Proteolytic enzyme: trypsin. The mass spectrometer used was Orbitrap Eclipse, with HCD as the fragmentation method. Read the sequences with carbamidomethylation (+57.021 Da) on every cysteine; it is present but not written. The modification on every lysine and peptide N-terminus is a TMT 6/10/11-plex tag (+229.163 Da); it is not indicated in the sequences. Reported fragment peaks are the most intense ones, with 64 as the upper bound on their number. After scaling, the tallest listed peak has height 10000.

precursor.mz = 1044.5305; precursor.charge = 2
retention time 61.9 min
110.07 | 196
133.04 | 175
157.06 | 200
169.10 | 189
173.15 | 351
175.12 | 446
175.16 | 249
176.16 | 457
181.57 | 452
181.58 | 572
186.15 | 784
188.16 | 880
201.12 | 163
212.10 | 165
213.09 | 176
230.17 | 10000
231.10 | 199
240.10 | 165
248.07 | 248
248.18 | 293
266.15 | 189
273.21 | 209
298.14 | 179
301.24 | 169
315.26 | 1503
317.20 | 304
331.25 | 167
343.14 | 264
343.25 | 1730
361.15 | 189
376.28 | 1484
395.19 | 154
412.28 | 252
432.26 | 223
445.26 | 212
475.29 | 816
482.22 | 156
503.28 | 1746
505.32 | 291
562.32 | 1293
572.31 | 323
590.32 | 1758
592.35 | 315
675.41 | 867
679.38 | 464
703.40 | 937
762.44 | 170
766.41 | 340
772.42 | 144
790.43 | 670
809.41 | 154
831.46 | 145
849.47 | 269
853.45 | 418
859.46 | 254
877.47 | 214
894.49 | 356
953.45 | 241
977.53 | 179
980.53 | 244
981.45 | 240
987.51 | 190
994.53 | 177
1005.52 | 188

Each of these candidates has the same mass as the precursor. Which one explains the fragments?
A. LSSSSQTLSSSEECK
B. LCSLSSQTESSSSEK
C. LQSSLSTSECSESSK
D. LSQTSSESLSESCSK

Choice B, LCSLSSQTESSSSEK.

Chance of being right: 0.99
Peak annotations: 230.17 [intact tag], 590.32 [b3], 503.28 [b2], 343.25 [b1], 315.26 [a1], 376.28 [y1], 562.32 [a3], 703.40 [b4], 675.41 [a4], 475.29 [a2], 790.43 [b5], 679.38 [y4], 853.45 [y6], 766.41 [y5], 572.31 [b3-H2O], 592.35 [y3], 505.32 [y2], 849.47 [a6], 343.14 [int CSL-H2O], 859.46 [b6-H2O], 248.07 [int CS], 877.47 [b6], 231.10 [int TE], 987.51 [b7-H2O], 361.15 [int CSL], 1005.52 [b7], 977.53 [a7], 213.09 [int TE-H2O], 133.04 [immonium C(cam)], 762.44 [a5], 201.12 [int SL], 772.42 [b5-H2O]